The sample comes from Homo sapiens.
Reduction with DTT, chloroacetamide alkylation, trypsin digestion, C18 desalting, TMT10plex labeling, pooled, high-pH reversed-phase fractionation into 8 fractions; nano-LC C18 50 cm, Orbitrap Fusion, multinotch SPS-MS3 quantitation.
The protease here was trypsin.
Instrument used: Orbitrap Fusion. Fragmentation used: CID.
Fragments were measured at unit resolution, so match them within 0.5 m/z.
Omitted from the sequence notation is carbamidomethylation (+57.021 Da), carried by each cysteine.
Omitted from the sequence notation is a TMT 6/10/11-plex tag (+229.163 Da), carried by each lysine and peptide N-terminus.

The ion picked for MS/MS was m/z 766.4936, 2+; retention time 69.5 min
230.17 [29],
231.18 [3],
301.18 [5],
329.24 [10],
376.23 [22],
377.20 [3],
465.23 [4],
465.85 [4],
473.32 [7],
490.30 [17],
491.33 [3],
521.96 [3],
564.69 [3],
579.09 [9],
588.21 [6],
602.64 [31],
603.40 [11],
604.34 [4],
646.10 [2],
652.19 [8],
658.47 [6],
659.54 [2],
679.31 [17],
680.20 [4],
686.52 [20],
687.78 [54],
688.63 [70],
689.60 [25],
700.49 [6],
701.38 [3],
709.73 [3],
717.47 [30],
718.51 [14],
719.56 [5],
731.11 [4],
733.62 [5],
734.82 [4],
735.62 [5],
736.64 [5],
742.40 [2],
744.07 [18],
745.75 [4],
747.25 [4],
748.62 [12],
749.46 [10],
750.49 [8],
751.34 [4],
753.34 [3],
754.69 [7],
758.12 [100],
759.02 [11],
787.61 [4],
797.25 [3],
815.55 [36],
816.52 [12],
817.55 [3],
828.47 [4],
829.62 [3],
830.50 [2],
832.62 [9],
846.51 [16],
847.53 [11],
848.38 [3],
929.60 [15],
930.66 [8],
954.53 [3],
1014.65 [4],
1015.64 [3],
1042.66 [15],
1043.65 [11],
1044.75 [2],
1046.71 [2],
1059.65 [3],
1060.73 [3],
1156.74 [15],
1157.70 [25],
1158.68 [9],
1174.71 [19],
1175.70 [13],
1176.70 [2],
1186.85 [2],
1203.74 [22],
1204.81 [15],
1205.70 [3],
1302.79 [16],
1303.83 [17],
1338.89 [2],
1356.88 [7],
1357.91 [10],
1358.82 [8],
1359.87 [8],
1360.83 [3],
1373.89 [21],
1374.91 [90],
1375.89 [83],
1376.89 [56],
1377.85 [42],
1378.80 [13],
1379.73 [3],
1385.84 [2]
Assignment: VKENLNK [near certain, 99%]
PTMs: only the fixed ones; Formula: C60[13C]12H125N14[15N]3O18; Mass error: +1.6 ppm; Intensity explained: 29%; Protein: FMR1-interacting protein NUFIP2 (NUFIP2, Q7Z417); Species: Homo sapiens; Neutral mass: 1530.973 Da
Annotation:
| m/z | ion |
|---|---|
| 376.23 | y1 |
| 490.30 | y2 |
| 603.40 | y3 |
| 717.47 | y4 |
| 846.51 | y5 |
| 1203.74 | y6 |
| 602.64 | y6++ |
| 329.24 | b1 |
| 686.52 | b2 |
| 815.55 | b3 |
| 929.60 | b4 |
| 1042.66 | b5 |
| 1156.74 | b6 |
| 579.09 | b6++ |
| 473.32 | y2-NH3 |
| 700.49 | y4-NH3 |
| 828.47 | y5-H2O |
| 301.18 | a1 |
| 658.47 | a2 |
| 787.61 | a3 |
| 1014.65 | a5 |
| 377.20 | y1 isotope |
| 491.33 | y2 isotope |
| 604.34 | y3 isotope |
| 701.38 | y4-NH3 isotope |
| 718.51 | y4 isotope |
| 816.52 | b3 isotope |
| 847.53 | y5 isotope |
| 930.66 | b4 isotope |
| 1043.65 | b5 isotope |
| 1204.81 | y6 isotope |